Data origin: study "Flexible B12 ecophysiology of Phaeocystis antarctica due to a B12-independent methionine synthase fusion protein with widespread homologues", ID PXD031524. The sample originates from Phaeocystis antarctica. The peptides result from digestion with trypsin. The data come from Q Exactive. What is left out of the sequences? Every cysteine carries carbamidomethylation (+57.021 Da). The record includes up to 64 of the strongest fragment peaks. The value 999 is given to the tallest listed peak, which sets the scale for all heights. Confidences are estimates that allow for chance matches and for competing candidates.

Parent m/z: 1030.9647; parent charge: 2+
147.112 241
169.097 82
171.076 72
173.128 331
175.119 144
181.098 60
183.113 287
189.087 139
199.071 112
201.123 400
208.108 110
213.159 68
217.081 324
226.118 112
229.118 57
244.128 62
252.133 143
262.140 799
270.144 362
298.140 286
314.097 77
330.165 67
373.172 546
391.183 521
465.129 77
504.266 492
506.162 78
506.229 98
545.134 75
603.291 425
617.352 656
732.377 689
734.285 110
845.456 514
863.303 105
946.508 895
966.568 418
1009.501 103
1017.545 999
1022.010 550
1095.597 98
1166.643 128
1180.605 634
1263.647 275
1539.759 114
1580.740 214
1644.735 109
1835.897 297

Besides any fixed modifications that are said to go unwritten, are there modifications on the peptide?
Yes, specifically oxidation on M8.

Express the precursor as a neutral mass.
2059.915 Da. Working: subtract the proton mass 1.00728 from the m/z, then multiply by 2.

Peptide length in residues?
It has 18 residues.

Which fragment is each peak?
147.11 y1
171.08 internal TS-H2O
173.13 a2
183.11 b2-H2O
189.09 internal TS
199.07 internal SE-H2O
201.12 b2
217.08 internal SE
229.12 internal LD
244.13 y2-H2O
262.14 y2
270.14 b3-H2O
330.17 internal TLD
373.17 y3-H2O
391.18 y3
465.13 internal SDDM[Oxidation]
504.27 y4
617.35 y5
732.38 y6
734.29 b7
845.46 y7
863.30 b8-H2O
946.51 y8
1017.55 y9
1180.61 y10
1263.65 y11-CH4SO
1580.74 y14-CH4SO
1644.74 y14

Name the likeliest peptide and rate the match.
* VTSESDDM[Oxidation]YATLDLLEDK [near certain, 99%]

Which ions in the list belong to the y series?
y1, y2, y3, y4, y5, y6, y7, y8, y9, y10 and y14.

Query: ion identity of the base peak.
You are looking at y9 at m/z 1017.545, which corresponds to the last 9 residues (ATLDLLEDK), charge 1+.